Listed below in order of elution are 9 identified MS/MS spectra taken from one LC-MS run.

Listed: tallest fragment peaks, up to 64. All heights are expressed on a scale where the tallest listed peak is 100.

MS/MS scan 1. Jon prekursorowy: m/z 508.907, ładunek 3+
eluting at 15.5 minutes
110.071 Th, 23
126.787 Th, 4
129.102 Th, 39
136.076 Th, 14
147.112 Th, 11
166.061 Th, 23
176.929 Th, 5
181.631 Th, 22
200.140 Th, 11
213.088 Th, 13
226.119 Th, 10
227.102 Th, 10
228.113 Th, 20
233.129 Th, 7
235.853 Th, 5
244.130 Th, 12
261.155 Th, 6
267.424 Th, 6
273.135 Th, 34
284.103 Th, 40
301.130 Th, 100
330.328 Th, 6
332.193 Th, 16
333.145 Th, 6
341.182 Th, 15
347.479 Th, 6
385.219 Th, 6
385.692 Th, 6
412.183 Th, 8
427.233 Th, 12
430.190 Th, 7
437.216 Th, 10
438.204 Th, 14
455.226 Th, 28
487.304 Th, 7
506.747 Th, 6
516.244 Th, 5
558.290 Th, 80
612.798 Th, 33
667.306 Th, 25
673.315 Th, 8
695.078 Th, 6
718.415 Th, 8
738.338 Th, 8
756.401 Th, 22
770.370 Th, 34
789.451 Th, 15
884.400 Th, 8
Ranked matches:
1) YHPDKNPDPEANK (confidence 99%)
Interpreted peaks:
mz,ion
110.071,imm(H)
129.102,y1-H2O
136.076,imm(Y)
147.112,y1
213.088,PD internal
227.102,PE internal
244.130,y2-NH3
261.155,y2
273.135,a2
301.130,b2
332.193,y3
341.182,PDK internal
385.692,y7++
412.183,PEAN internal
455.226,PDKN internal
506.747,y9++
558.290,y5
612.798,y11++
667.306,PDKNPD internal
673.315,y6
770.370,y7
884.400,y8

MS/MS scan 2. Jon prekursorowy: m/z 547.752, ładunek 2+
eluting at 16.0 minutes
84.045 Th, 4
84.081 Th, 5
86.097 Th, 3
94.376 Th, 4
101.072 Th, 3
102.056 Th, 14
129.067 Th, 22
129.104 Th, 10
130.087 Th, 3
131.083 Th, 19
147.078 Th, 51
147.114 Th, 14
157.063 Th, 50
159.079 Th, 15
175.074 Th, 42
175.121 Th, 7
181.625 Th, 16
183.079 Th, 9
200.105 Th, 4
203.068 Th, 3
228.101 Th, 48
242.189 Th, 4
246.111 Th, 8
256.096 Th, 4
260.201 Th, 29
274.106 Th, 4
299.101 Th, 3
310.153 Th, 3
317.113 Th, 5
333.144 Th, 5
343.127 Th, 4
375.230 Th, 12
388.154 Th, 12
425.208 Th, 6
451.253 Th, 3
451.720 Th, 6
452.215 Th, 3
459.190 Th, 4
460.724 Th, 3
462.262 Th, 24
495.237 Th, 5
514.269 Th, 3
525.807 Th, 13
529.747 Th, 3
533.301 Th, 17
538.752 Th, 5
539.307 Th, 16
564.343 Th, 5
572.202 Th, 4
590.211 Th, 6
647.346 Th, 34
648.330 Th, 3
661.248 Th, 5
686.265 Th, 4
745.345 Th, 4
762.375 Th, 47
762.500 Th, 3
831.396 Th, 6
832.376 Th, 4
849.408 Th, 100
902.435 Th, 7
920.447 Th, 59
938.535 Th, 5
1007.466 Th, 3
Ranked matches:
1) SSASDNASDLK (confidence 99%)
Interpreted peaks:
mz,ion
84.081,imm(K-NH3)
86.097,imm(L/I)
129.104,y1-H2O
130.087,y1-NH3
131.083,SA-CO internal
147.078,a2
147.114,y1
157.063,b2-H2O
159.079,SA internal
175.074,b2
203.068,SD internal
228.101,b3-H2O
242.189,y2-H2O
246.111,b3
256.096,ASD-H2O internal
260.201,y2
274.106,ASD internal
299.101,SDN-H2O internal
317.113,SDN internal
333.144,b4
375.230,y3
388.154,ASDN internal
425.208,y8++
451.720,y9-H2O++
452.215,y9-NH3++
460.724,y9++
462.262,y4
495.237,y10-H2O++
533.301,y5
538.752,precursor-H2O++
647.346,y6
745.345,y7-NH3
762.375,y7
831.396,y8-H2O
832.376,y8-NH3
849.408,y8
902.435,y9-H2O
920.447,y9
1007.466,y10

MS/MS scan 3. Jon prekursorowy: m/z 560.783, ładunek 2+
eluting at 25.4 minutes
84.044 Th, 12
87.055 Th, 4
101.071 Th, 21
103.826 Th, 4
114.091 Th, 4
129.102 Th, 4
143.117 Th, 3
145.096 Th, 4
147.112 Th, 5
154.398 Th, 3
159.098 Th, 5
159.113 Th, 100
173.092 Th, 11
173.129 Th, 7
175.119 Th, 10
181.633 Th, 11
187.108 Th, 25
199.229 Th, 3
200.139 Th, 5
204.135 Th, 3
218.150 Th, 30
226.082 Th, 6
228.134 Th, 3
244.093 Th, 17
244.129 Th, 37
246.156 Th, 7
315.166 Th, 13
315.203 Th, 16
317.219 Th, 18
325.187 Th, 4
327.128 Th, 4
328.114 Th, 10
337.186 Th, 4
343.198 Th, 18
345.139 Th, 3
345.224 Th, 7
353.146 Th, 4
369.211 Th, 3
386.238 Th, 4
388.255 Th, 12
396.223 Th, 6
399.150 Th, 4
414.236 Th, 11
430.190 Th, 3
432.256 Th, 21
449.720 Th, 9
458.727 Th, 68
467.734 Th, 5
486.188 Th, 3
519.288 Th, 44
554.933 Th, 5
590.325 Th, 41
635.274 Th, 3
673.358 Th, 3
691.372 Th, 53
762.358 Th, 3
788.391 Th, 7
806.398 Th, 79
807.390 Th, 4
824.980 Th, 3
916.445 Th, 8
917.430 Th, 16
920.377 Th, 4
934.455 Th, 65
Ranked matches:
1) SVQDTASSVAR (confidence 99%)
Interpreted peaks:
mz,ion
84.044,imm(Q-NH3)
101.071,imm(Q)
145.096,TA-CO internal
159.113,a2
173.092,TA internal
175.119,y1
187.108,b2
200.139,VQ-CO internal
228.134,VQ internal
244.093,QD internal
246.156,y2
315.166,b3
327.128,QDT-H2O internal
337.186,y7-H2O++
345.139,QDT internal
345.224,y3
430.190,b4
432.256,y4
458.727,y9-H2O++
467.734,y9++
519.288,y5
590.325,y6
673.358,y7-H2O
691.372,y7
788.391,y8-H2O
806.398,y8
916.445,y9-H2O
917.430,y9-NH3
934.455,y9

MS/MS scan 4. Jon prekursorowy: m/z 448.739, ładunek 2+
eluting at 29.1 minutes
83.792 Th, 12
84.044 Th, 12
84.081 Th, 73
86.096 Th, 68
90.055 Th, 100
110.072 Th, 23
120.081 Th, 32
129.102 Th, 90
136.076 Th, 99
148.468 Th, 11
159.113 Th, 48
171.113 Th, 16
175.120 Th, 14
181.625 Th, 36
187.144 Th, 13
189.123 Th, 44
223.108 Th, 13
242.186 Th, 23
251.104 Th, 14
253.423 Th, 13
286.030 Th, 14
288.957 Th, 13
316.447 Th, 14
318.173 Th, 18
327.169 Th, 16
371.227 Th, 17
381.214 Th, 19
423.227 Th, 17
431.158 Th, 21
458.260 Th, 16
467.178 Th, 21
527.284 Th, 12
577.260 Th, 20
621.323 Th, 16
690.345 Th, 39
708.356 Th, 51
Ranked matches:
1) LKESYSVA (confidence 99%)
Interpreted peaks:
mz,ion
84.044,imm(E-H2O)
84.081,imm(K-NH3)
86.096,imm(L/I)
90.055,y1
136.076,imm(Y)
171.113,y2-H2O
189.123,y2
223.108,SY-CO internal
242.186,b2
251.104,SY internal
371.227,b3
458.260,b4
467.178,ESYS internal
621.323,b5
690.345,b6-H2O
708.356,b6

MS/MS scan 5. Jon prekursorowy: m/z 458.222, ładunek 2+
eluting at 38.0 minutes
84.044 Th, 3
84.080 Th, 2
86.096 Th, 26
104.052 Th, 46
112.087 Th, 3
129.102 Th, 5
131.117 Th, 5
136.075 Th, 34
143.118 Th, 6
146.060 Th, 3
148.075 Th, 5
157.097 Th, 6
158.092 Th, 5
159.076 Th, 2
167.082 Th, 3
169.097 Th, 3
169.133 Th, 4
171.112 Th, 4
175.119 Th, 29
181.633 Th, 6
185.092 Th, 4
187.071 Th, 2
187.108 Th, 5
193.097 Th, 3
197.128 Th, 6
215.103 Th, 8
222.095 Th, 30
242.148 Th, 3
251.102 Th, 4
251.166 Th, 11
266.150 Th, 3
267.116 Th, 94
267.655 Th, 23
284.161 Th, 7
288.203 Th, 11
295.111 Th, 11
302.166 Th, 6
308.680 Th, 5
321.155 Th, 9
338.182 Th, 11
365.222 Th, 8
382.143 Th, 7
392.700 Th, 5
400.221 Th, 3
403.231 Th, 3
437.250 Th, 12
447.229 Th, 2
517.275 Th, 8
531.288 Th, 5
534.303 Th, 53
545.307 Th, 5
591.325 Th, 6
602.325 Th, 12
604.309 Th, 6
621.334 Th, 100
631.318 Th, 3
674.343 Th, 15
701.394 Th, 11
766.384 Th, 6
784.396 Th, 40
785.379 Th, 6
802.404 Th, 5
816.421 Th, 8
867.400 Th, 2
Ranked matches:
1) MYSPVYR (confidence 99%)
Interpreted peaks:
mz,ion
104.052,imm(M)
112.087,imm(R-NH3)
136.075,imm(Y)
157.097,SP-CO internal
158.092,y1-NH3
167.082,SP-H2O internal
169.133,PV-CO internal
175.119,y1
185.092,SP internal
197.128,PV internal
251.102,YS internal
266.150,SPV-H2O internal
267.116,a2
267.655,y4++
284.161,SPV internal
295.111,b2
302.166,y5-H2O++
321.155,y2-NH3
338.182,y2
382.143,b3
392.700,y6++
437.250,y3
517.275,y4-NH3
534.303,y4
604.309,y5-NH3
621.334,y5
766.384,y6-H2O
784.396,y6

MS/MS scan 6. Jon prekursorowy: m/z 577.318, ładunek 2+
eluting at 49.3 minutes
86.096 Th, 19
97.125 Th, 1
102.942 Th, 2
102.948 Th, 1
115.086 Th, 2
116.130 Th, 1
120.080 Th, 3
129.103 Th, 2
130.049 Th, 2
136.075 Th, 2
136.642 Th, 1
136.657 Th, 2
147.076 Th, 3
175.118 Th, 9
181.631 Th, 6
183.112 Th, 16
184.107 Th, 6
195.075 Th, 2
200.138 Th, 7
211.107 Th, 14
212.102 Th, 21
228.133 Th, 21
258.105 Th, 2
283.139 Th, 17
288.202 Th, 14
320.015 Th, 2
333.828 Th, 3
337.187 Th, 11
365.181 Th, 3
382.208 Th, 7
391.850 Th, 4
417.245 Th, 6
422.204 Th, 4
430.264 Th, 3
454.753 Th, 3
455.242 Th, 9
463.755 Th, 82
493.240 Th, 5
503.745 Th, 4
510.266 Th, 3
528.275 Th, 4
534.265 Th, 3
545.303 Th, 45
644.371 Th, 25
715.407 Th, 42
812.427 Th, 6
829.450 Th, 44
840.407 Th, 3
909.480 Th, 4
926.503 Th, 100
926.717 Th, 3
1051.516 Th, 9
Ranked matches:
1) LNPNAVQELR (confidence 99%)
Interpreted peaks:
mz,ion
86.096,imm(L/I)
175.118,y1
184.107,NP-CO internal
200.138,a2
211.107,b2-NH3
212.102,NP internal
228.133,b2
283.139,PNA internal
288.202,y2
382.208,PNAV internal
417.245,y3
422.204,b4-NH3
454.753,y8-H2O++
455.242,y8-NH3++
463.755,y8++
493.240,b5-NH3
510.266,b5
528.275,y4-NH3
545.303,y4
644.371,y5
715.407,y6
812.427,y7-NH3
829.450,y7
909.480,y8-NH3
926.503,y8

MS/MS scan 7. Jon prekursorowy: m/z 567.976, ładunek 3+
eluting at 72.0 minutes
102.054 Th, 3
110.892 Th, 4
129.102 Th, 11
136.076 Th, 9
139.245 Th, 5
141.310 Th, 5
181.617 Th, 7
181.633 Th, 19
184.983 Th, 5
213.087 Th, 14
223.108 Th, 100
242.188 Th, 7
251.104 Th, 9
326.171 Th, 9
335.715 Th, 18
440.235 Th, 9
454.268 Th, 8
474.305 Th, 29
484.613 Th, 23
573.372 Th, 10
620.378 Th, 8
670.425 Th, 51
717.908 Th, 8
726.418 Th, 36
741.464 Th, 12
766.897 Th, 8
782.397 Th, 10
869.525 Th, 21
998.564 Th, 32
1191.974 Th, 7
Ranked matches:
1) SYPDLKEQAPVSVLR (confidence 99%)
Interpreted peaks:
mz,ion
102.054,imm(E)
136.076,imm(Y)
213.087,PD internal
223.108,a2
242.188,LK internal
251.104,b2
326.171,PDL internal
335.715,y6++
454.268,PDLK internal
474.305,y4
484.613,y13+++
573.372,y5
620.378,y11++
670.425,y6
717.908,y13-NH3++
726.418,y13++
741.464,y7
869.525,y8
998.564,y9

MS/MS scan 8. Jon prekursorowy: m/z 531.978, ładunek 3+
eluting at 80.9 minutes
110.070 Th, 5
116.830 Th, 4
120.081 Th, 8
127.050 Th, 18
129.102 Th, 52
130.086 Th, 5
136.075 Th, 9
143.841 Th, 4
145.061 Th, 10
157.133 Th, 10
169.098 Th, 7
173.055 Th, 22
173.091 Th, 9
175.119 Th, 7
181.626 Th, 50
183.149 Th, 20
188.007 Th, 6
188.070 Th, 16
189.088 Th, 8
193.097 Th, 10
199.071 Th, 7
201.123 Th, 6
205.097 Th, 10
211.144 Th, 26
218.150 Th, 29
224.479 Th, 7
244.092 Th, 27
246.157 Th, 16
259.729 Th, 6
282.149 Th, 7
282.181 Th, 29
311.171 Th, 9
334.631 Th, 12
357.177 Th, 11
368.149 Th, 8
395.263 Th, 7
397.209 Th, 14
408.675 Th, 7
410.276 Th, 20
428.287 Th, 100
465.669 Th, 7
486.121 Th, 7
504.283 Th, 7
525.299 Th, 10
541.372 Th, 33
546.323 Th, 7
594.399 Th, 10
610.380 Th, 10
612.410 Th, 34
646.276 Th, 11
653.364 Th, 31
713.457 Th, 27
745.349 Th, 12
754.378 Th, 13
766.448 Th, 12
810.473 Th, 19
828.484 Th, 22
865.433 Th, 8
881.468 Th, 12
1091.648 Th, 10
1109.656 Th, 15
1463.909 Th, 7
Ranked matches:
1) GDALKPALDTALPIAK (confidence 99%)
Interpreted peaks:
mz,ion
129.102,y1-H2O
130.086,y1-NH3
145.061,a2
169.098,PA internal
173.055,b2
173.091,TA internal
183.149,LP-CO internal
201.123,y2-NH3
211.144,LP internal
218.150,y2
244.092,b3
282.181,PAL internal
357.177,b4
395.263,ALPI internal
397.209,PALD internal
410.276,y4-H2O
428.287,y4
541.372,y5
546.323,y11-H2O++
610.380,y12-H2O++
612.410,y6
653.364,b7
713.457,y7
766.448,b8
810.473,y8-H2O
828.484,y8
881.468,b9
1091.648,y11-H2O
1109.656,y11

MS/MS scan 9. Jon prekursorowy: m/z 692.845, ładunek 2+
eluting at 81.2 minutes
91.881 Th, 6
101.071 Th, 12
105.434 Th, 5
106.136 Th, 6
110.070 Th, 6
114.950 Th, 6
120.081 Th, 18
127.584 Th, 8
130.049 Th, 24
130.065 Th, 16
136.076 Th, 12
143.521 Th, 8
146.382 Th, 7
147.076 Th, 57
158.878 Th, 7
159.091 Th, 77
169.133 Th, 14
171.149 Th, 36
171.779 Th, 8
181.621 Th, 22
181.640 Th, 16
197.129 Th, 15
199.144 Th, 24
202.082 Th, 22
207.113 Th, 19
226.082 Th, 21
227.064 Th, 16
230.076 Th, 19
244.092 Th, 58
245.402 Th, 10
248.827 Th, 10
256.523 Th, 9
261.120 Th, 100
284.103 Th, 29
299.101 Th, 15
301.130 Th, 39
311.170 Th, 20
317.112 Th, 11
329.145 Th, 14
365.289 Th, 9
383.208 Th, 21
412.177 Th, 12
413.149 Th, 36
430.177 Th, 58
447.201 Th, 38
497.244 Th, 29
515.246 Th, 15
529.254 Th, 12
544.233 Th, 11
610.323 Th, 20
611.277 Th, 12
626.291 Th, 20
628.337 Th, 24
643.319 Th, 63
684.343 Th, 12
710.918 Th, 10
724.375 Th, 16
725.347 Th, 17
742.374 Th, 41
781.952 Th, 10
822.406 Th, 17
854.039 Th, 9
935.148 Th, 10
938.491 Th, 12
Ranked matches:
1) VVNDSLNPVWNQ (confidence 99%)
Interpreted peaks:
mz,ion
101.071,imm(Q)
130.049,y1-NH3
147.076,y1
159.091,imm(W)
169.133,PV-CO internal
171.149,a2
197.129,PV internal
199.144,b2
202.082,ND-CO internal
230.076,ND internal
244.092,y2-NH3
261.120,y2
301.130,WN internal
311.170,NPV internal
329.145,VND internal
383.208,PVW internal
430.177,y3-NH3
447.201,y3
515.246,b5
610.323,b6-H2O
626.291,y5-NH3
628.337,b6
643.319,y5
725.347,b7-NH3
742.374,b7
822.406,b8-NH3
938.491,b9

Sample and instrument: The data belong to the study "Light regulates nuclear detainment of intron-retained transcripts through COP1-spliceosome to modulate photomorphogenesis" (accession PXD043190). The sample material stems from Arabidopsis thaliana. Recorded for this sample: genotype: DCS1 overexpression (YFP tag); treatment: immunoprecipitation bait DCS1 (YFP tag). Enzyme: trypsin. The fragmentation method was HCD, and the measurements were made on Orbitrap Fusion.